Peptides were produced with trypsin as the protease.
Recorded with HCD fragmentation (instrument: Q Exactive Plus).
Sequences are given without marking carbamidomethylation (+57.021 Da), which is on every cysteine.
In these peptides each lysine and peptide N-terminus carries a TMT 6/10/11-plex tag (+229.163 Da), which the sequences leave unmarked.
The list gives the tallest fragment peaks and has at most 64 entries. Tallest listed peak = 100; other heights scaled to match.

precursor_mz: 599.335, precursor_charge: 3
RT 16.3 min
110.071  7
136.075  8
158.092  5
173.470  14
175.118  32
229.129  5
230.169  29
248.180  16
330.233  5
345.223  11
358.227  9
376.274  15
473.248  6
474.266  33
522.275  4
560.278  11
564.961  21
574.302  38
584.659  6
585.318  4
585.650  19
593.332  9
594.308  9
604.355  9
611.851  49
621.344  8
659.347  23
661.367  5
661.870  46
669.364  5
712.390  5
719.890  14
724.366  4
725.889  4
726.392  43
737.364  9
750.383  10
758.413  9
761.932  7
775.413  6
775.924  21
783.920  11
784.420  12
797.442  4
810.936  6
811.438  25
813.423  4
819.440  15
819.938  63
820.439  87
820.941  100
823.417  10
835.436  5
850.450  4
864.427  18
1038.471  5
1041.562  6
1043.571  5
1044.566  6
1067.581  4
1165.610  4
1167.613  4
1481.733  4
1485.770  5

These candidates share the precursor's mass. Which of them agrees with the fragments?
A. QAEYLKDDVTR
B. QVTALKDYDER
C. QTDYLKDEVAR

C: QTDYLKDEVAR. Series b and y, matched ions: 4 for A, 5 for B and 15 for C.

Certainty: near certain
Explained peaks:
136.075 → imm(Y)
158.092 → y1-NH3
175.118 → y1
229.129 → y2-NH3
230.169 → cleaved tag
330.233 → a1
345.223 → y3
358.227 → b1
474.266 → y4
574.302 → b3
593.332 → precursor-H2O 3+
604.355 → b6 2+
611.851 → y8 2+
661.870 → b7 2+
669.364 → y9 2+
719.890 → y10 2+
726.392 → b8 2+
737.364 → b4
775.924 → b9 2+
811.438 → b10 2+
850.450 → b5